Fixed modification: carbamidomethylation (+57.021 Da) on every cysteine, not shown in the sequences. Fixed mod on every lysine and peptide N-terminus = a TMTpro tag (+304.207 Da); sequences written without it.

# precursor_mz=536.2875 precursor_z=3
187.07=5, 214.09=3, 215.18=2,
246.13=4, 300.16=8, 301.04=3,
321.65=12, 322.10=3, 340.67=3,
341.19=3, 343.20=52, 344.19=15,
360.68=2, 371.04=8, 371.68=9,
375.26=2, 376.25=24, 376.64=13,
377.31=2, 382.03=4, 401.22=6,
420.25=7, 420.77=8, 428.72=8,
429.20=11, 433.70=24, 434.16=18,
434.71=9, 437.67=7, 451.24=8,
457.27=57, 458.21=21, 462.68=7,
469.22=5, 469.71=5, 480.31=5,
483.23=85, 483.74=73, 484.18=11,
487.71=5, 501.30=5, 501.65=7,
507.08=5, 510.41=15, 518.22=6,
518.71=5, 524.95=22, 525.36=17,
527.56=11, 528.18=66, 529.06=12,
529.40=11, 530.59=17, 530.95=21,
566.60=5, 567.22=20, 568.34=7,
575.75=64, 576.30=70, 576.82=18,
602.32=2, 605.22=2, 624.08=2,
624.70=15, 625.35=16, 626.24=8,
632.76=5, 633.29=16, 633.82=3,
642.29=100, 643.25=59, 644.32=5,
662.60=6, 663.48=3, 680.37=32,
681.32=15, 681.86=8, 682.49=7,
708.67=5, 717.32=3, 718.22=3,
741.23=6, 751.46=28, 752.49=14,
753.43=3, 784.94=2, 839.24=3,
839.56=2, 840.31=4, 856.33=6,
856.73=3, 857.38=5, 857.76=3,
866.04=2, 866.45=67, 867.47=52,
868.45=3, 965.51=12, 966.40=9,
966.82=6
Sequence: FDIADVNANPAR
Estimated confidence: 0.50
Could also be: FDLADVNANPAR 0.50
The I/L forms fit the peaks equally well.
Fragment ions (best match):
mz,ion
642.29,y6
483.23,b6^2
576.30,b8^2
866.45,b5
528.18,y5
457.27,y4
343.20,y3
680.37,b3
751.46,b4
458.21,y4 M+1
567.22,b2
530.59,precursor-H2O^3
633.29,b9^2
752.49,b4 M+1
529.06,y5 M+1
965.51,b6
321.65,y6^2
429.20,y8^2
966.40,b6 M+1
371.68,y7^2
568.34,b2 M+1
856.33,y8
246.13,y2

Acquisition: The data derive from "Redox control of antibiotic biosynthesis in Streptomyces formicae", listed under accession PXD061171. Sample species: Streptomyces formicae. The sample: material: whole-cell biomass; medium: SFM agar; time: 5 days growth. enzyme=trypsin. The measurements used Orbitrap Eclipse as the mass spectrometer and CID for fragmentation. Expect fragment mass errors of up to 0.5 m/z.